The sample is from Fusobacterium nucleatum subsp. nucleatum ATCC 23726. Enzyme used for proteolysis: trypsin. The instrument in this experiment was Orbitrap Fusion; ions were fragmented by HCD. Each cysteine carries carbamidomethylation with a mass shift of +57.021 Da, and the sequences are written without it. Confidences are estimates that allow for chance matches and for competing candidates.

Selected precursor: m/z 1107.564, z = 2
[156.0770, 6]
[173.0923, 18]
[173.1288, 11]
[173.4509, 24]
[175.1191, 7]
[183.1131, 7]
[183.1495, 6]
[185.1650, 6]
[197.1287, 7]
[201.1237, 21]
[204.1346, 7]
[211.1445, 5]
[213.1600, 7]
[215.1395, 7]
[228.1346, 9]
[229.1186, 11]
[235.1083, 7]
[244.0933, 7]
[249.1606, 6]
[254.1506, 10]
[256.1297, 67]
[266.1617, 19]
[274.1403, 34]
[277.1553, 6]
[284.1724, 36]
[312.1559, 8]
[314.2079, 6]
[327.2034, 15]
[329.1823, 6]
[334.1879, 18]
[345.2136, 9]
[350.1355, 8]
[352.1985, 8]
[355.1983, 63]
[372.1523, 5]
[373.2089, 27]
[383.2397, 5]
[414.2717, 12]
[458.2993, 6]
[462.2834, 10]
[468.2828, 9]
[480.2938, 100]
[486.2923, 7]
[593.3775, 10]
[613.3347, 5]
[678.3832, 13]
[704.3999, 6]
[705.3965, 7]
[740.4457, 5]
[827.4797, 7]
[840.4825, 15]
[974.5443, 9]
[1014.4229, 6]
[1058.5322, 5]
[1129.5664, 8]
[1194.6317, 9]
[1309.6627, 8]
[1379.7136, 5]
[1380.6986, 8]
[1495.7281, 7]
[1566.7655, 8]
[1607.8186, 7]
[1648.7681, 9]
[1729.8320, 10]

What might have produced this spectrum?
{"TATVIYADANGYFSFIPVHK": "99%"}

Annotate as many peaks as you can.
480.2938 is y4+, 256.1297 is b3-H2O+, 355.1983 is b4-H2O+, 284.1724 is y2+, 274.1403 is b3+, 373.2089 is b4+, 201.1237 is internal-TV, 266.1617 is y2-H2O+, 334.1879 is internal-PVH, 173.0923 is b2+, 173.1288 is internal-TV-CO, 593.3775 is y5+, 462.2834 is y4-H2O+, 345.2136 is a4+, 1194.6317 is y10+, 468.2828 is b5-H2O+, 974.5443 is y8+, 350.1355 is internal-YAD, 235.1083 is internal-YA, 827.4797 is y7+, 197.1287 is internal-PV, 213.1600 is internal-VI, 486.2923 is b5+, 183.1131 is internal-TV-H2O, 277.1553 is internal-IY, 314.2079 is internal-TVI, 185.1650 is internal-VI-CO, 249.1606 is internal-IY-CO, 458.2993 is a5+, 183.1495 is internal-IP-CO, 383.2397 is y3+, 740.4457 is y6+, 1379.7136 is y12+, 211.1445 is internal-IP, 372.1523 is internal-ADAN

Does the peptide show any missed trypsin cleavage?
None.